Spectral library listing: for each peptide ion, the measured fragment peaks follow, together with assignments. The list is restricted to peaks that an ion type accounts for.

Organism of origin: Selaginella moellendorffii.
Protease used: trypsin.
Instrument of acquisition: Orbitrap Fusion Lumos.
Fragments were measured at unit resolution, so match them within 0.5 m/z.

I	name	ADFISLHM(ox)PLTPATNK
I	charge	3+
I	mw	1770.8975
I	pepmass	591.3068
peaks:
793.74, 69 y14++
719.85, 45 y13++
663.66, 100 y12++
632.50, 17 y6 M+1
631.56, 57 y6
622.02, 45 b11++
620.23, 36 y11++
571.55, 83 b10++
529.59, 45 y14+++
$$$$
Match confidence: very strong

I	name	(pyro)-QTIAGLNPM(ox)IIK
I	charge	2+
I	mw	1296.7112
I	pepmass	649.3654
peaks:
1038.77, 14 b10
902.71, 13 y8 M+1
901.80, 37 y8
844.75, 20 y7
732.53, 35 y6 M+1
731.56, 100 y6
681.48, 24 b7
640.24, 38 prec-H2O++
617.50, 75 y5
568.50, 20 b6 M+1
567.35, 52 b6
487.04, 27 y9++
454.40, 49 b5
$$$$
Match confidence: very strong